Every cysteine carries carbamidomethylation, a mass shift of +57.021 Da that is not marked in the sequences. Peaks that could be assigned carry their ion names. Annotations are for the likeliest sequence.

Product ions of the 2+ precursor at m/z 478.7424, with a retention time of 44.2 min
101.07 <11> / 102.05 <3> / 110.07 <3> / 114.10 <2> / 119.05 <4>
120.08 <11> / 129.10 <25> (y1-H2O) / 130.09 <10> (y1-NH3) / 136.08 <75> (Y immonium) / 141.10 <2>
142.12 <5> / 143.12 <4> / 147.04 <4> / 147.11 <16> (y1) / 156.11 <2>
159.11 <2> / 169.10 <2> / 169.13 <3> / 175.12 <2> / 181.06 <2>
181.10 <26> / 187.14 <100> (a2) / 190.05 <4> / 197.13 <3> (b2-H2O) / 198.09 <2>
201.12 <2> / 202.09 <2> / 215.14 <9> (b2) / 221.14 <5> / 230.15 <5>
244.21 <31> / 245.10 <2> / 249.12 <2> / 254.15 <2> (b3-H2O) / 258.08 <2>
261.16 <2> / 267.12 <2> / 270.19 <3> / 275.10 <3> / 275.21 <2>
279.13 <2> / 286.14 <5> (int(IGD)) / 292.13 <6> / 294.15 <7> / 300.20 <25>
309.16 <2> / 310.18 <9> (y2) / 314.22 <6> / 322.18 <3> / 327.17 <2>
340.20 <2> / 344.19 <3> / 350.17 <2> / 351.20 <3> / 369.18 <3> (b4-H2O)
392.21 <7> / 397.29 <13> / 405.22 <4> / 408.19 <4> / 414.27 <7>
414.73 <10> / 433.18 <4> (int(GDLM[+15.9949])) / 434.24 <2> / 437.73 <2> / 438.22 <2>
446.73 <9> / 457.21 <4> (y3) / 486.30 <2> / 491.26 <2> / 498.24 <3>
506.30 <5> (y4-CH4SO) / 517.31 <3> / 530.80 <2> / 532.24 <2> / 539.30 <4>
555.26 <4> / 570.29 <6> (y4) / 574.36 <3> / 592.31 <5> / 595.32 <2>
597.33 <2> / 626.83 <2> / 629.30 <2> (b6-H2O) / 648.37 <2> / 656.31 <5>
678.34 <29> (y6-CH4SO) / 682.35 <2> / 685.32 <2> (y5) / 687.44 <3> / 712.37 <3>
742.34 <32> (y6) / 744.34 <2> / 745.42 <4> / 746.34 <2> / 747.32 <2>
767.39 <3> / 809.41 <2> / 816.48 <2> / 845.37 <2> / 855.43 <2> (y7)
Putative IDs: {"TIGDLM[+15.9949]YK": "confident, 99%"}
Matched intensity: 49%
Bonds covered: 7 of 7
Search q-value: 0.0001
Source protein: Protein phosphatase, putative (EHI_110320, C4LU84)
Location: 209-216
Organism: Entamoeba histolytica

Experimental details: The sample analysed here came from Entamoeba histolytica HM-1:IMSS. Sample conditions: strain: HM-1:IMSS; material: trophozoites; genotype: empty vector (pEhEx-HA mock); treatment: DSP crosslinking; medium: BIS medium; extract: anti-HA co-immunoprecipitation eluate. For digestion, trypsin was used. Acquired on Orbitrap Fusion Lumos.